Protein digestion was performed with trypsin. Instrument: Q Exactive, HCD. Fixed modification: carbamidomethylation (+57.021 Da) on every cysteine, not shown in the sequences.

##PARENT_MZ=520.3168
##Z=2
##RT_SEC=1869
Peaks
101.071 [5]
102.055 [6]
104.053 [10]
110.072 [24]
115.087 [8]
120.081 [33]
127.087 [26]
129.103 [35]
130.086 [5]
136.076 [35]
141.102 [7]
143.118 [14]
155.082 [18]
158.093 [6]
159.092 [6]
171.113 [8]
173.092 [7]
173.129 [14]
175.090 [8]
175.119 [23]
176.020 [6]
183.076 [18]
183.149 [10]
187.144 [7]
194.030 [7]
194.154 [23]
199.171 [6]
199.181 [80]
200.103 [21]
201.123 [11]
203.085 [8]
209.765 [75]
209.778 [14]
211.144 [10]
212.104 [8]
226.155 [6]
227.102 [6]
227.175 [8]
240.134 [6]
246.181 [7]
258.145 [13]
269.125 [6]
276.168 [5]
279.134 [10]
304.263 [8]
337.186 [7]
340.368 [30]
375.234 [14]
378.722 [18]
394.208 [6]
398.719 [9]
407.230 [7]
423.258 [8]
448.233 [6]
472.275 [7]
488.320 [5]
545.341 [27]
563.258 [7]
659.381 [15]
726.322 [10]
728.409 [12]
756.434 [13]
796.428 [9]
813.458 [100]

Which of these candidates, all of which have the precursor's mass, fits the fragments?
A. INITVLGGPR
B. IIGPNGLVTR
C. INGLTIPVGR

Answer: B (IIGPNGLVTR). For the b and y ions, the match counts are 1 for A, 11 for B and 1 for C.

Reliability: firm
Fragment assignments:
175.119,y1
276.168,y2
375.234,y3
488.320,y4
545.341,y5
659.381,y6
756.434,y7
378.722,y7++
813.458,y8
407.230,y8++
227.175,b2
158.093,y1-NH3
796.428,y8-NH3
398.719,y8-NH3++
199.181,a2
269.125,internal-GPN